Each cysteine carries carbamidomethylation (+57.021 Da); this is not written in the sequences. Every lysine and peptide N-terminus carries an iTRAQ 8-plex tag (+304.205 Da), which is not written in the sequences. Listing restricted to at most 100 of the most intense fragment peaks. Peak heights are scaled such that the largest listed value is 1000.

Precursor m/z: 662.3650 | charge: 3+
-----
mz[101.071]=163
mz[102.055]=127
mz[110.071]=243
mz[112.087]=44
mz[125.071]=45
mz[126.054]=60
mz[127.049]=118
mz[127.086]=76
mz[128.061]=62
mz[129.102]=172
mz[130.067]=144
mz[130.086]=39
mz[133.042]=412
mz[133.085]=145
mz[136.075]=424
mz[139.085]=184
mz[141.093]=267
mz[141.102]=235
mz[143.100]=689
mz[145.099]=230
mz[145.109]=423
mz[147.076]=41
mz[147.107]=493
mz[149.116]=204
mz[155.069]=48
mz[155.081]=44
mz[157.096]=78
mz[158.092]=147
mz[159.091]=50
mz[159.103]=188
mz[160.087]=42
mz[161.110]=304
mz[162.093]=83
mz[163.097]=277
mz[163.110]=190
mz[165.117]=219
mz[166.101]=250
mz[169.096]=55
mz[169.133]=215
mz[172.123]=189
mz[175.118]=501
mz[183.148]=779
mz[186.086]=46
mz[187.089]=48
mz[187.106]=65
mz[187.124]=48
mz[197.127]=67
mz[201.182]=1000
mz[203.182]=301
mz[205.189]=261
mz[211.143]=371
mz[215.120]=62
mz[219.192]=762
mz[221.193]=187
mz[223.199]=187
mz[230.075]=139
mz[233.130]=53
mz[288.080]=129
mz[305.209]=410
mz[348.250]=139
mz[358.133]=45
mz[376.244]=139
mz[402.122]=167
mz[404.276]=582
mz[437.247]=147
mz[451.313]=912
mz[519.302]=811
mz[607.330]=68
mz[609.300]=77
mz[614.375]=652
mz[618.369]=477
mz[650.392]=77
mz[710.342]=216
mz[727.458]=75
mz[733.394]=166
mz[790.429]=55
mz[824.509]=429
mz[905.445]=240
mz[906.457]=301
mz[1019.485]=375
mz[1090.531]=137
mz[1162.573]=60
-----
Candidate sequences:
1. VDVN(deam)GDNAAPLYK (prob. 0.99)
Elemental formula: C74[13C]14H141N21[15N]2O28 | Monoisotopic mass: 1984.0727 Da | Share of listed intensity explained: 31% | Backbone bonds with an ion: 10 of 12 | Precursor neutral mass: 1984.073 Da | Order not fixed by the main ion series: G5-D6
Peaks accounted for: [(451.313, "y1"), (519.302, "b2"), (614.375, "y2"), (404.276, "b1"), (618.369, "b3"), (824.509, "y4"), (136.075, "Imm-Y"), (305.209, "intact tag"), (1019.485, "b7"), (905.445, "b6"), (402.122, "N(deam)GDN internal"), (733.394, "b4"), (288.080, "N(deam)GD internal"), (727.458, "y3"), (358.133, "GDNA internal")]

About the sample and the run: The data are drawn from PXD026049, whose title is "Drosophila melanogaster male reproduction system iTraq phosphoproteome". Sampled organism(s): Drosophila melanogaster. The sample: material: male reproductive system (testis, accessory gland, ejaculatory duct, ejaculatory bulb); extract: TiO2 phosphopeptide enrichment; mixed conditions: Wolbachia wMel-infected and uninfected males, 3 replicates each. Enzyme used for proteolysis: trypsin. Spectra were recorded on Q Exactive HF using HCD fragmentation.